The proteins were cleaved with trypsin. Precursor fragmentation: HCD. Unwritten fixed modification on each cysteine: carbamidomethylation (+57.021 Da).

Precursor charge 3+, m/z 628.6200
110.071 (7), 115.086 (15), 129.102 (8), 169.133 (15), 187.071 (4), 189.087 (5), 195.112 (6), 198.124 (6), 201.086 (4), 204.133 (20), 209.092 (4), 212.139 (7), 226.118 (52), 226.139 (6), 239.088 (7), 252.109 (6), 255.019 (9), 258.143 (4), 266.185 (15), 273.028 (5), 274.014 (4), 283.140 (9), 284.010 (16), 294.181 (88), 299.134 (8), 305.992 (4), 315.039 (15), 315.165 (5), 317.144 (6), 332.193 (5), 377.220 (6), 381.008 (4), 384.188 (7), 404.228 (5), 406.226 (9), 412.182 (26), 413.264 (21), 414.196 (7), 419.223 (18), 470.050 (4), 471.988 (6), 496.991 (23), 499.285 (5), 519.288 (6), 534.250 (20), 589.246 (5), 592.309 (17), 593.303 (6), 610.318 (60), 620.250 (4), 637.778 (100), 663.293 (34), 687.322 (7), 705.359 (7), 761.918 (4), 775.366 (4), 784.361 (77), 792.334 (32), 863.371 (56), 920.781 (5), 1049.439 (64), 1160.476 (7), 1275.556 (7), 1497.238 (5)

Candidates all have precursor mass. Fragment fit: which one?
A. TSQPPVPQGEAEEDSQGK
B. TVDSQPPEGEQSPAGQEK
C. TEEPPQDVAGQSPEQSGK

(A)

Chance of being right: 90%
Labelled peaks: 129.102 (y1-H2O) | 187.071 (int(GE)) | 189.087 (b2) | 195.112 (int(PP)) | 198.124 (int(QP-CO)) | 201.086 (int(EA)) | 204.133 (y2) | 226.118 (int(QP)) | 283.140 (int(PQG)) | 294.181 (int(PPV)) | 299.134 (b3-H2O) | 315.165 (y3-NH3) | 317.144 (b3) | 332.193 (y3) | 412.182 (int(PQGE)) | 414.196 (b4) | 419.223 (y4) | 519.288 (int(PPVPQ)) | 534.250 (y5) | 589.246 (y11++) | 592.309 (b6-H2O) | 610.318 (b6) | 637.778 (y12++) | 663.293 (y6) | 775.366 (y15-H2O++) | 784.361 (y15++) | 792.334 (y7) | 863.371 (y8) | 1049.439 (y10) | 1160.476 (y11-NH3)